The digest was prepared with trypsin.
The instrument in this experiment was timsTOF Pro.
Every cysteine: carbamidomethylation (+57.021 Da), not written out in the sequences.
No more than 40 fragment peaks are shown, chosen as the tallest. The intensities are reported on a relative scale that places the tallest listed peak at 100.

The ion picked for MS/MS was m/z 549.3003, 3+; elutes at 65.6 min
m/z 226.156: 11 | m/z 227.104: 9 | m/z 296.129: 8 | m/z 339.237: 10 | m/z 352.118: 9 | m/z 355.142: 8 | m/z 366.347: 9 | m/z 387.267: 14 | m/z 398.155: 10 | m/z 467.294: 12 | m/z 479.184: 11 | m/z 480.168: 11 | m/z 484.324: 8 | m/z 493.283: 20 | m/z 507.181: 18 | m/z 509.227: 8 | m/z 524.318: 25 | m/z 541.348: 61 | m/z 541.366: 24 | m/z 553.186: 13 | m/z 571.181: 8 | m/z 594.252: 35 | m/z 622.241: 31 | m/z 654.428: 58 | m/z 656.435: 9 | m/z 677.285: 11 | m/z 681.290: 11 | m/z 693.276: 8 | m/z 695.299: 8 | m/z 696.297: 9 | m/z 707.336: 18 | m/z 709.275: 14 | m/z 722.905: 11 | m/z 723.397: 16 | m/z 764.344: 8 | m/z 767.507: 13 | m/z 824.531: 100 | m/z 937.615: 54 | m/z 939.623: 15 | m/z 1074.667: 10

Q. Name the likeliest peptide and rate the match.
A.
1. SPEEEHLGILGPVLR (99%)

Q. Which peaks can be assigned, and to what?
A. {"y3": 387.27, "y4": 484.32, "y5": 541.35, "y6": 654.43, "y7": 767.51, "y8": 824.53, "y9": 937.62, "y10": 1074.67, "b6": 709.28, "b6^2": 355.14, "y4-NH3": 467.29, "y5-NH3": 524.32, "y13-NH3^2": 722.91, "b3-H2O": 296.13, "internal PE": 227.10, "internal PEEEH": 622.24}

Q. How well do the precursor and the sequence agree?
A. Calc. m/z 549.3018, error -2.7 ppm.

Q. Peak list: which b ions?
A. b6.

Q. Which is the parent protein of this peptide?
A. Hephaestin (cp, A0A8C9YR00, Sander lucioperca), residues 433 to 447.

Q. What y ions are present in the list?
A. y3, y4, y5, y6, y7, y8, y9 and y10.